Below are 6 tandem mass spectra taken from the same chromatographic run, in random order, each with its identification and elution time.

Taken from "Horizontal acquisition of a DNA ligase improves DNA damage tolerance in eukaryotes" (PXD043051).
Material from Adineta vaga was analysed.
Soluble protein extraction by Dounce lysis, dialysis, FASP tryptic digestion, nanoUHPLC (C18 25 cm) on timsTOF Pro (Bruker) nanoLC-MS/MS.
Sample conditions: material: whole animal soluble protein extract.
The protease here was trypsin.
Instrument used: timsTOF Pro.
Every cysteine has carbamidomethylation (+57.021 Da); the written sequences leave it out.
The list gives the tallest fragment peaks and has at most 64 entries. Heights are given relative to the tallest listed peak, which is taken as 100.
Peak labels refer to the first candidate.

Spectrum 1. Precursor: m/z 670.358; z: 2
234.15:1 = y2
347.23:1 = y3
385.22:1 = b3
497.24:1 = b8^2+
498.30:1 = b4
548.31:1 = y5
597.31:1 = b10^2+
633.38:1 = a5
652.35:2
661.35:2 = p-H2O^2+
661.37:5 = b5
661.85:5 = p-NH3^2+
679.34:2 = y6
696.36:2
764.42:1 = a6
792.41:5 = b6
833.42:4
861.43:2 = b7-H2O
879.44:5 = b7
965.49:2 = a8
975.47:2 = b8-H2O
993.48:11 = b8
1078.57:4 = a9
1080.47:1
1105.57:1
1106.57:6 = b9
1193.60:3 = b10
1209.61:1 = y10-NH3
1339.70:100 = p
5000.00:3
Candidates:
* IRDLYMSNLSK (high, 99%)
RT: 33.0 min

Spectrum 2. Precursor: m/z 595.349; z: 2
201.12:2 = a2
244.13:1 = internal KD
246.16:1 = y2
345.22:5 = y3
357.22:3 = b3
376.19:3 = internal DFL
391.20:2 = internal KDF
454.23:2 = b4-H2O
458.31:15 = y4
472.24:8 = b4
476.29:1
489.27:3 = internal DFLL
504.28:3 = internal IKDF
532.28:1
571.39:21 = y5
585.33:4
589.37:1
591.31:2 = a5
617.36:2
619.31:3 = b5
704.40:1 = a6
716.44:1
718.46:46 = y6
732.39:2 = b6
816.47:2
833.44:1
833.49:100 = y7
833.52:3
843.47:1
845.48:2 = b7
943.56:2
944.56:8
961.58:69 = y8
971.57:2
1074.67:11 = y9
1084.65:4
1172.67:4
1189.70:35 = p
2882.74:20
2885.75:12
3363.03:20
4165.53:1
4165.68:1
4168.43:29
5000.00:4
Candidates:
* DIKDFLLVAR (high, 99%)
RT: 70.5 min

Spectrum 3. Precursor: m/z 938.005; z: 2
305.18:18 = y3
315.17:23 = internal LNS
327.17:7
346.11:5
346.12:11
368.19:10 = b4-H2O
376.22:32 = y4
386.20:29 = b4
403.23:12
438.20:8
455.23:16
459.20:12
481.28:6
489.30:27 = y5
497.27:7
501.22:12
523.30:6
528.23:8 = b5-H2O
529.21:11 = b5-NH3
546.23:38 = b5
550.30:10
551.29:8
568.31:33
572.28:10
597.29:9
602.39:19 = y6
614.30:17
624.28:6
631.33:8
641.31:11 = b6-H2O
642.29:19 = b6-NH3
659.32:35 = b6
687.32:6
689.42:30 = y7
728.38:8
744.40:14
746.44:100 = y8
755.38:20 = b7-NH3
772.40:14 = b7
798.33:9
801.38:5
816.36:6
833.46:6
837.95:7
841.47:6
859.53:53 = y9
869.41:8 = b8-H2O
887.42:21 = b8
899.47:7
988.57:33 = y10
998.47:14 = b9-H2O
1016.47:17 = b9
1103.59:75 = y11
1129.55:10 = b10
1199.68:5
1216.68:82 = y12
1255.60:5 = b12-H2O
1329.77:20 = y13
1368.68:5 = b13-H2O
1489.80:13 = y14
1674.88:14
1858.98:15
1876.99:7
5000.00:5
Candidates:
* ALNSCILDEIGSIIATGK (high, 99%)
RT: 95.6 min

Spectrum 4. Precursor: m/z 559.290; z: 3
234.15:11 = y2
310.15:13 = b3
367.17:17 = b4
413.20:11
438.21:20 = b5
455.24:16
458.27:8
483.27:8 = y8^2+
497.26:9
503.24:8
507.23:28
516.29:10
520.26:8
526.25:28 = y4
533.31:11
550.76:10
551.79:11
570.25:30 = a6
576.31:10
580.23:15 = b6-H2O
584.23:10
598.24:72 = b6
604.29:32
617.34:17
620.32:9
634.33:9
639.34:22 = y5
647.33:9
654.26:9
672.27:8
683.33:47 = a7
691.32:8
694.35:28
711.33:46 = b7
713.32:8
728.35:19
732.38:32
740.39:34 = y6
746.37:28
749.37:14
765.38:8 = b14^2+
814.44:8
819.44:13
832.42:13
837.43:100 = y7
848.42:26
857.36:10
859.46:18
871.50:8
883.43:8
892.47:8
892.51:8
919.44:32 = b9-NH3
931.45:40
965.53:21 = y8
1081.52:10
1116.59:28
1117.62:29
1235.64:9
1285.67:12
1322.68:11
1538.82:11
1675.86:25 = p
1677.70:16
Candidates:
* HATGACLKPTIYESK (high, 99%)
RT: 19.2 min

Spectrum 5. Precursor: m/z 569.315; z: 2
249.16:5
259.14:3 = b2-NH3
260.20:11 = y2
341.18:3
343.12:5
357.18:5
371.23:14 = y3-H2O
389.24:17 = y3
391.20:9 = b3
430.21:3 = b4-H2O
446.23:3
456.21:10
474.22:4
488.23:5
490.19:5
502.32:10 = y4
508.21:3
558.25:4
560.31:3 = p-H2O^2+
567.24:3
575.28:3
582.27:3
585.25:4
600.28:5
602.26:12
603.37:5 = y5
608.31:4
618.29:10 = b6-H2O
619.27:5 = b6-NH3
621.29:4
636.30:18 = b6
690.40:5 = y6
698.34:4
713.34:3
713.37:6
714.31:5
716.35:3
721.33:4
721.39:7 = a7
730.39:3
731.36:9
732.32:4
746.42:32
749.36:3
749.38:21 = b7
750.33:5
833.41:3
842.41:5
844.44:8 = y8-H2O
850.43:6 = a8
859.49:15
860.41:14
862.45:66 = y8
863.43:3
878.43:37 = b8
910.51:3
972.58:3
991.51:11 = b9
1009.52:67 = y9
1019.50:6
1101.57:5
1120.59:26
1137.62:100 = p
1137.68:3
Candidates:
* KFDGSTIELK (high, 99%)
RT: 29.2 min

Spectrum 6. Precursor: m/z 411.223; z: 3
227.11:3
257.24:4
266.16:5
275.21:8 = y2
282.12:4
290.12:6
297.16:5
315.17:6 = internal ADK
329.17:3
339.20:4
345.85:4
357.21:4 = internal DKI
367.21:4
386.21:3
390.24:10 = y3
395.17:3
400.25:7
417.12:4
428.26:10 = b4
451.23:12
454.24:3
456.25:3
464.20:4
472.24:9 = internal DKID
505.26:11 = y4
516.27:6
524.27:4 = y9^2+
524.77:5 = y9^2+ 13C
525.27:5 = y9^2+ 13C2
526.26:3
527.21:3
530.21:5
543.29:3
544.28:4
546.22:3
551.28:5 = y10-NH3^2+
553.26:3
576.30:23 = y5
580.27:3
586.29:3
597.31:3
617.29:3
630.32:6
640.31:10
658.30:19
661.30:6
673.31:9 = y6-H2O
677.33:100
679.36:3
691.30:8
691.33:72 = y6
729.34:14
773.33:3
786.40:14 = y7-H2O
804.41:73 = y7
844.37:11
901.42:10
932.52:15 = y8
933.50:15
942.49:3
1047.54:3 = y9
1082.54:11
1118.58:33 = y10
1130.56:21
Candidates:
* LADKIDADDKK (high, 99%)
RT: 6.2 min